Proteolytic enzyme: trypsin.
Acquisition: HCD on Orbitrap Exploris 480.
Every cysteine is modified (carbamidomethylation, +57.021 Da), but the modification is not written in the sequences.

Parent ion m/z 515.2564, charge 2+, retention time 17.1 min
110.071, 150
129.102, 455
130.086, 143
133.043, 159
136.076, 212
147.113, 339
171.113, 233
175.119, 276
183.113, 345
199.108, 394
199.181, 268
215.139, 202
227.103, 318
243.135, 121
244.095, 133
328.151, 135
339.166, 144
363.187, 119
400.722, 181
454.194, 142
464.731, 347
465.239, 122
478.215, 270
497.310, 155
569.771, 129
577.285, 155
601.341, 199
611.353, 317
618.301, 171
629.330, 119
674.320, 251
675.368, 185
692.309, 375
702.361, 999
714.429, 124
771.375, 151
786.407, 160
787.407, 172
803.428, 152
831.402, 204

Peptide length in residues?
Residue count: 9.

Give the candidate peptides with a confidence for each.
TPEPNVNMK
Probability correct: 99%

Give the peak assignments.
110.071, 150 n/a
129.102, 455 y1-H2O
130.086, 143 y1-NH3
133.043, 159 n/a
136.076, 212 n/a
147.113, 339 y1
171.113, 233 a2
175.119, 276 n/a
183.113, 345 n/a
199.108, 394 b2
199.181, 268 n/a
215.139, 202 n/a
227.103, 318 n/a
243.135, 121 n/a
244.095, 133 n/a
328.151, 135 b3
339.166, 144 n/a
363.187, 119 n/a
400.722, 181 n/a
454.194, 142 n/a
464.731, 347 y8^2
465.239, 122 n/a
478.215, 270 n/a
497.310, 155 n/a
569.771, 129 n/a
577.285, 155 n/a
601.341, 199 n/a
611.353, 317 n/a
618.301, 171 n/a
629.330, 119 n/a
674.320, 251 n/a
675.368, 185 n/a
692.309, 375 n/a
702.361, 999 y6
714.429, 124 n/a
771.375, 151 n/a
786.407, 160 n/a
787.407, 172 n/a
803.428, 152 n/a
831.402, 204 y7

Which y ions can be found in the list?
y1, y6, y7 and y8.